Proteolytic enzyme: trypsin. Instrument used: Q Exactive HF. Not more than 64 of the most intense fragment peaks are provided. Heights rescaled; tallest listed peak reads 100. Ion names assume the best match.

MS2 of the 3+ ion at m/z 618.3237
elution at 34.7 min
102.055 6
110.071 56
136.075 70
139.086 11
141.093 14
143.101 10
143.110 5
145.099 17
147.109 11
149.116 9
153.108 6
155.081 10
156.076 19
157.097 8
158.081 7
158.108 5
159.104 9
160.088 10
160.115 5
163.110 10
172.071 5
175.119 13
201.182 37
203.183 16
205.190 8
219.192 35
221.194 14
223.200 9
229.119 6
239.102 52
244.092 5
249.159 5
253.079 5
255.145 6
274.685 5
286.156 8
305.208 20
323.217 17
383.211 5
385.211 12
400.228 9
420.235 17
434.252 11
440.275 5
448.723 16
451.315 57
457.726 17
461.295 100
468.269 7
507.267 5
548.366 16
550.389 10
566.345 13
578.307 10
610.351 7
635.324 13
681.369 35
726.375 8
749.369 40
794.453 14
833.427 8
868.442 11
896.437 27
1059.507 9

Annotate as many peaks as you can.
451.315 = y1 +K[+304.2054]; 566.345 = y2 +D; 681.369 = y3 +N[+0.9840]; 794.453 = y4 +I; 420.235 = b1 +[+304.2054]-D; 507.267 = b2 +S; 578.307 = b3 +A; 635.324 = b4 +G; 749.369 = b5 +N; 896.437 = b6 +F; 1059.507 = b7 +Y; 868.442 = a6; 136.075 = imm Y

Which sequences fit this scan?
[+304.2054]-DSAGNFYIN[+0.9840]DK[+304.2054]
Match probability: 0.99

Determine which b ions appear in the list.
b1, b2, b3, b4, b5, b6 and b7.

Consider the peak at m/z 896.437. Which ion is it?
What appears at m/z 896.437 is b6, namely the first 6 residues (DSAGNF), charge 1+.

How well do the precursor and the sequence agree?
Taking 618.3227 as the calculated m/z, the error equals +1.5 ppm.

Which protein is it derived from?
Multifunctional fusion protein (P5CDh, A0A3Q9QX36), residues 503 to 513; the same sequence is also encoded elsewhere (other genes: 1).